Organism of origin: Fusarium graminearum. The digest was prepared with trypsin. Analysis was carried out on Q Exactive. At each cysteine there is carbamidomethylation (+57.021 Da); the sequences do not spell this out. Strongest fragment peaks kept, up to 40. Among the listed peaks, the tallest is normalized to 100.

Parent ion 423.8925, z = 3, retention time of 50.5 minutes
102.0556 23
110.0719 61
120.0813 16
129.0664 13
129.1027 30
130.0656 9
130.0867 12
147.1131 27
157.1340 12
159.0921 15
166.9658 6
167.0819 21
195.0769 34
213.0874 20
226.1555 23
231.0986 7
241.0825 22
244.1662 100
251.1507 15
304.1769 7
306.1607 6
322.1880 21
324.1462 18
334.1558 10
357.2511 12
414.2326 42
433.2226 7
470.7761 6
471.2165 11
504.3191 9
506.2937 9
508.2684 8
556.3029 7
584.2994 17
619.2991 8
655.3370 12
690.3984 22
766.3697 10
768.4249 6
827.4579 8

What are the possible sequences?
{"EEALHWFLPK": "near certain, 99%"}

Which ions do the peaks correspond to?
102.0556 is a1, 110.0719 is immonium H, 120.0813 is immonium F, 129.1027 is y1-H2O, 130.0867 is y1-NH3, 147.1131 is y1, 159.0921 is immonium W, 226.1555 is y2-H2O, 231.0986 is a2, 241.0825 is b2-H2O, 244.1662 is y2, 251.1507 is int(LH), 306.1607 is int(WF-CO), 322.1880 is int(ALH), 324.1462 is int(HW), 334.1558 is int(WF), 357.2511 is y3, 414.2326 is y6++, 470.7761 is y7++, 471.2165 is int(HWF), 504.3191 is y4, 506.2937 is y8++, 508.2684 is int(ALHW), 584.2994 is int(LHWF), 690.3984 is y5, 827.4579 is y6

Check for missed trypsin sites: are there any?
None.